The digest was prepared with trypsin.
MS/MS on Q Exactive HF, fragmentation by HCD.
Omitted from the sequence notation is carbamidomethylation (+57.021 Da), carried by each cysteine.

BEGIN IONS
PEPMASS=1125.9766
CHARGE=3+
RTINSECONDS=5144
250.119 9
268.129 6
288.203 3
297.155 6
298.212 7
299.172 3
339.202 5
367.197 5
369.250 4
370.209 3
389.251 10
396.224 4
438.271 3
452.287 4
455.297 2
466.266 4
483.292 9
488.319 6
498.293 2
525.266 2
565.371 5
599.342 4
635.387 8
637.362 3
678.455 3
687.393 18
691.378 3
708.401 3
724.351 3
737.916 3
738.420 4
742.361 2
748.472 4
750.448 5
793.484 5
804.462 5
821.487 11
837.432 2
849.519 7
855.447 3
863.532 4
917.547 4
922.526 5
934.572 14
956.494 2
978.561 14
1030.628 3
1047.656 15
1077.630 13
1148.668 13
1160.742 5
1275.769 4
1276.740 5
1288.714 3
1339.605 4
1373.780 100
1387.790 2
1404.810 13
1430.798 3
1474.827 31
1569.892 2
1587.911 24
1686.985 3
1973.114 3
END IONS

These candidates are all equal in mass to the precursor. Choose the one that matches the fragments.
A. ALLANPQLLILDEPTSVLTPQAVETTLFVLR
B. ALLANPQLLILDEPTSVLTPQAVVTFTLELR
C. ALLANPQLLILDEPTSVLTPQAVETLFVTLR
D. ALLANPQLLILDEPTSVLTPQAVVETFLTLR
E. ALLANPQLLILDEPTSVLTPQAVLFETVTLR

ALLANPQLLILDEPTSVLTPQAVETLFVTLR, listed as C. Count of matched b and y ions: 23 for A, 21 for B, 25 for C, 23 for D and 23 for E.

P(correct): 0.99
Assignments:
mz,ion
1373.780,y12
1474.827,y13
1587.911,y14
687.393,y12++
1047.656,b10
978.561,y8
934.572,b9
1404.810,b13
1148.668,y10
1077.630,y9
821.487,b8
389.251,y3
483.292,b5
635.387,y5
298.212,b3
849.519,y7
297.155,int PQA
488.319,y4
1160.742,b11
339.202,int PQL
565.371,int PQLLI
804.462,b8-NH3
452.287,int PQLL
748.472,y6
369.250,b4
466.266,b5-NH3
917.547,b9-NH3
1275.769,b12
738.420,y13++ 13C
396.224,int LANP
599.342,int PTSVLT
708.401,b7
737.916,y13++
299.172,int LAN
1030.628,b10-NH3
288.203,y2
1686.985,y15
691.378,b7-NH3
678.455,int PQLLIL
1387.790,b13-NH3
1569.892,y14-H2O
455.297,a5
525.266,int PQAVE
498.293,int PTSVL